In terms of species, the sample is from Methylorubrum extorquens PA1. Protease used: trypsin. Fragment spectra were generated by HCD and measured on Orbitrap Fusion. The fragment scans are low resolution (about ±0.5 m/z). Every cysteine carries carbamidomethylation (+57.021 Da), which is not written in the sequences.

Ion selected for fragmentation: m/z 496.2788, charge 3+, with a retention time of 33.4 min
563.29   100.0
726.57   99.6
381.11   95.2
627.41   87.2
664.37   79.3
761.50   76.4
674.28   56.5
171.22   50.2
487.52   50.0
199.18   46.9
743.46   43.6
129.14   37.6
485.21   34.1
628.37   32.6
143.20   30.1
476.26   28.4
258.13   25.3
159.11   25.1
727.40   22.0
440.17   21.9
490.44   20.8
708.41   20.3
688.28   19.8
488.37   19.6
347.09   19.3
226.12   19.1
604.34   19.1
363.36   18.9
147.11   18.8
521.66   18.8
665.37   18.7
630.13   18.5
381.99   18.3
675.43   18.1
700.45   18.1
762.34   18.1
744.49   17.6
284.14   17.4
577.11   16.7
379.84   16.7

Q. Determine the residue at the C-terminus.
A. It is arginine (R).

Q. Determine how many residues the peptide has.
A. It contains 15 residues.

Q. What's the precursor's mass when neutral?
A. The neutral mass is 1485.815 Da, from (m/z − 1.00728) × 3.

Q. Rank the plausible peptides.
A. AGLKVTGVPTSEATR
Match confidence: 0.99

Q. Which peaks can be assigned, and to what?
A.
ion	m/z
b2	129.14
y2-H2O	258.13
y3	347.09
y7++	381.11
y4	476.26
prec-H2O+++	490.44
y5	563.29
b7	627.41
b7 iso1	628.37
y6	664.37
y6 iso1	665.37
y14++	708.41
b8	726.57
b8 iso1	727.40
y7	761.50
y7 iso1	762.34

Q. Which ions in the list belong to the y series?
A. y3, y4, y5, y6, y7 and y14.

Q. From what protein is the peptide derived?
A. Ribose-5-phosphate isomerase A (rpiA, A9W537), residues 45 to 59.

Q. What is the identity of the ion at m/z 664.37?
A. Assignment for m/z 664.37: y6, i.e. the last 6 residues (TSEATR), charge 1+.